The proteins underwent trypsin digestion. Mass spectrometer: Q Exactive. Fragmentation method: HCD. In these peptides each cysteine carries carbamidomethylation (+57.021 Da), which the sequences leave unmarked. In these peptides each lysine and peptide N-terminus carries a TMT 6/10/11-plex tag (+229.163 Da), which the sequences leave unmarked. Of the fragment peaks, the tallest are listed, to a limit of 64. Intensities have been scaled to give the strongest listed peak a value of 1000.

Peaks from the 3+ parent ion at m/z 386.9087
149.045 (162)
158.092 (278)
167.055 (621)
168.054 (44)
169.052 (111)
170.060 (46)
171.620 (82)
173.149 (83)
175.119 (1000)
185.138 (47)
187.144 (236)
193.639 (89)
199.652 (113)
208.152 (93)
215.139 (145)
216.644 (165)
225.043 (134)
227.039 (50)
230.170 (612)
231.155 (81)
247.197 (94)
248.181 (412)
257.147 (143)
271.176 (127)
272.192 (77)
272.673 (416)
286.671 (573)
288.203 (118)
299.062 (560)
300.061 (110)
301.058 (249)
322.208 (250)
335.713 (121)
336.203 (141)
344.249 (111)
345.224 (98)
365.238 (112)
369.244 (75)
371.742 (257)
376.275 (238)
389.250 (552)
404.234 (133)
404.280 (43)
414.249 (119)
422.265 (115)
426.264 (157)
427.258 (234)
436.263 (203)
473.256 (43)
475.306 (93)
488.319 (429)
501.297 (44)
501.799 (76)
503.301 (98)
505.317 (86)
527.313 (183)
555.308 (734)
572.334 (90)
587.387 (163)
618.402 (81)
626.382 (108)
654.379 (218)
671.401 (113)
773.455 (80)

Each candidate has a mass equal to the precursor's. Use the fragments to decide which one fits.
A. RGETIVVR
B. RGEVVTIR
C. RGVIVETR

B: RGEVVTIR. Matched ions (b and y): 6 for A, 12 for B and 3 for C.

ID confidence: 99%
Peaks accounted for: y1+ 175.12, b3-NH3+ 555.31, whole tag 230.17, b3++ 286.67, y3+ 389.25, y4+ 488.32, y1-NH3+ 158.09, internal TI-CO 187.14, b6-H2O++ 427.26, b4-NH3+ 654.38, b6++ 436.26, y5+ 587.39, b2-NH3+ 426.26, internal TI 215.14, b4++ 336.20, y2-NH3+ 271.18, y2+ 288.20, b4+ 671.40, b3+ 572.33, b1++ 193.64, y7+ 773.46